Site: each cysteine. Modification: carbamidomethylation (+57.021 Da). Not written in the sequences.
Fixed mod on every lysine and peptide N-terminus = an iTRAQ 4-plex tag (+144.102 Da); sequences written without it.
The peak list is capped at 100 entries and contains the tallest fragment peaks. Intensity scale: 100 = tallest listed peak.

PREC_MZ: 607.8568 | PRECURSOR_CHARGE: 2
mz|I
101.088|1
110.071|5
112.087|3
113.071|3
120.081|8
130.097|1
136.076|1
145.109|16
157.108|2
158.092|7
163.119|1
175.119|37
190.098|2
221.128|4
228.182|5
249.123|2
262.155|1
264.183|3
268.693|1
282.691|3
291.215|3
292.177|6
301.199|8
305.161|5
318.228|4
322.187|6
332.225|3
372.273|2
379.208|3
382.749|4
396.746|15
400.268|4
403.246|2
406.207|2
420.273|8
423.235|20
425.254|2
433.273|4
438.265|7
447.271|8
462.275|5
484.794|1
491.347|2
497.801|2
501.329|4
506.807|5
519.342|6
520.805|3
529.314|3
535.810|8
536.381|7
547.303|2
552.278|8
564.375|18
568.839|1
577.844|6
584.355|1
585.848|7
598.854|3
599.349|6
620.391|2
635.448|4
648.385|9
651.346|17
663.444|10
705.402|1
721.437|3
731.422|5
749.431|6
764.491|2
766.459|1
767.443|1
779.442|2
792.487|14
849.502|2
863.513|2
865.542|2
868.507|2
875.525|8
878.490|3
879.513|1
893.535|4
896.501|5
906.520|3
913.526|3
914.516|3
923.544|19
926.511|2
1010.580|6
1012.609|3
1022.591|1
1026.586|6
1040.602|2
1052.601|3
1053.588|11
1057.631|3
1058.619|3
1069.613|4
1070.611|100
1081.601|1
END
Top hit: FKVETFR (99%)
Chemical formula: C52[13C]6H91N13[15N]2O13; Calculated monoisotopic mass: 1213.7063 Da; Bond coverage: 6 of 6; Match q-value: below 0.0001; Neutral mass: 1213.699 Da; Residues whose order the peaks leave open: none
Fragment assignments:
| m/z | ion |
|---|---|
| 175.119 | y1 |
| 423.235 | y3 |
| 923.544 | y6 |
| 564.375 | b2 |
| 651.346 | y5 |
| 145.109 | whole tag |
| 396.746 | b4++ |
| 792.487 | b4 |
| 663.444 | b3 |
| 875.525 | b5-H2O |
| 447.271 | b5++ |
| 552.278 | y4 |
| 120.081 | imm. F |
| 536.381 | a2 |
| 158.092 | y1-NH3 |
| 438.265 | b5-H2O++ |
| 599.349 | p-NH3++ |
| 322.187 | y2 |
| 292.177 | b1 |
| 462.275 | y6++ |
| 305.161 | y2-NH3 |
| 221.128 | internal TF-CO |
| 635.448 | a3 |
| 893.535 | b5 |
| 264.183 | a1 |
| 598.854 | p-H2O++ |
| 112.087 | imm. R-NH3 |
| 1012.609 | a6 |
| 520.805 | b6++ |
| 906.520 | y6-NH3 |
| 372.273 | internal KV |
| 764.491 | a4 |
| 406.207 | y3-NH3 |
| 157.108 | y1-H2O |
| 1040.602 | b6 |
| 865.542 | a5 |
| 249.123 | internal TF |
| 1022.591 | b6-H2O |

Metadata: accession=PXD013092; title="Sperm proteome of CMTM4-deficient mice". Material from Mus musculus was analysed. Digestion enzyme: trypsin. Instrument of acquisition: Q Exactive.